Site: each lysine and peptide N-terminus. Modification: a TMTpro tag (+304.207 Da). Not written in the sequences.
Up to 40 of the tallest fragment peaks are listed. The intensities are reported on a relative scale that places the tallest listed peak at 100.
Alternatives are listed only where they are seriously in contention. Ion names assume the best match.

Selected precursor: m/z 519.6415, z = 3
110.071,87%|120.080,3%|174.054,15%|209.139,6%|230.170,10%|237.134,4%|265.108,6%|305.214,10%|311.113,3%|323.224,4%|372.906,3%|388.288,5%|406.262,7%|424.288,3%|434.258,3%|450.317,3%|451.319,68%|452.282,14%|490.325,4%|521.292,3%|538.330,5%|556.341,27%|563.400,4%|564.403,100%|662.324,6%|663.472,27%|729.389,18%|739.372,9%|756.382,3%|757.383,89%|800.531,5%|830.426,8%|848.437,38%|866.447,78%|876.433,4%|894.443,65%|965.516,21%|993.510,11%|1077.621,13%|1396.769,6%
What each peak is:
y1 +K 451.319
y2 +I 564.403
y3 +V 663.472
y4 +H 800.531
b1 +F 452.282
b3 +SW(diox) 757.383
b4 +H 894.443
b5 +V 993.510
b3-H2O 739.372
b4-H2O 876.433
a1 424.288
a3 729.389
a4 866.447
a5 965.516
int. HV-CO 209.139
int. HV 237.134
imm. H 110.071
imm. F 120.080
intact tag 305.214
Proposed sequence: FSW(diox)HVIK (confidence 0.90)
Mods: dioxidation on W3; Chemical formula: C62[13C]14H115N13[15N]4O17; Precursor error: +1.2 ppm; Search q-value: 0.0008; From protein: Glutathione reductase, mitochondrial (Gsr, P47791)

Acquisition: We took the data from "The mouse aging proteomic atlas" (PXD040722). This one is from Mus musculus. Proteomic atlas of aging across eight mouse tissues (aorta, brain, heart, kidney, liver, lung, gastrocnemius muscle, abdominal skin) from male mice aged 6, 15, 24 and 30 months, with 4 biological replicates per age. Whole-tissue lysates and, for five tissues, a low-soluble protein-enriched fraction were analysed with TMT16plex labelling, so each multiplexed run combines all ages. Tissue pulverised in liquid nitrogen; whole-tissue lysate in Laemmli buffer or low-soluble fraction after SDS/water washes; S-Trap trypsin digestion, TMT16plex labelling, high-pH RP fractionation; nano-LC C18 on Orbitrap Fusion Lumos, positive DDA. Digestion of the proteins employed trypsin. Instrument used: Orbitrap Fusion Lumos.